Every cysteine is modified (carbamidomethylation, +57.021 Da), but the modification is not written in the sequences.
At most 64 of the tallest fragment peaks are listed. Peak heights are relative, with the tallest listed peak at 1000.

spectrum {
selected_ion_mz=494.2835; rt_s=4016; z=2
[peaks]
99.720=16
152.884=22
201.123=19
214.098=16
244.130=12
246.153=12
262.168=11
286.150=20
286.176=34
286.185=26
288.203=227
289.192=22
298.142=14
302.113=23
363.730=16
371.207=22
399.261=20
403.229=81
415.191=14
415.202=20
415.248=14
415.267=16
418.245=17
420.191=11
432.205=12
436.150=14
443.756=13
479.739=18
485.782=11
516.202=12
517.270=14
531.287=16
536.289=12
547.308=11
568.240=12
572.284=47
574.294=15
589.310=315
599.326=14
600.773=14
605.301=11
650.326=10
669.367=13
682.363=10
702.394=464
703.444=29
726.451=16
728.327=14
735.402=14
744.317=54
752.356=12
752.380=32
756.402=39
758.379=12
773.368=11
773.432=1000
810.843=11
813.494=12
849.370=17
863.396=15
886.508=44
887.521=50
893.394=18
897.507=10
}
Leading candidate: TLALWDLR - 99%
Elemental formula: C46H74N12O12; Monoisotopic mass: 986.5549 Da
Explained peaks:
y4-18^2+: 286.150
b3: 286.176
y2: 288.203
internal-WD: 302.113
internal-ALW: 371.207
b4: 399.261
y3: 403.229
y7^2+: 443.756
y4-17: 572.284
y4: 589.310
b6-18: 682.363
y5: 702.394
y6-17: 756.402
y6: 773.432
y7: 886.508

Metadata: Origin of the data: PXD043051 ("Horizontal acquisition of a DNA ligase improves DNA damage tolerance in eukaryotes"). Material from Adineta vaga was analysed. Peptides were generated by digestion with trypsin. Measurements were performed with timsTOF Pro as the instrument.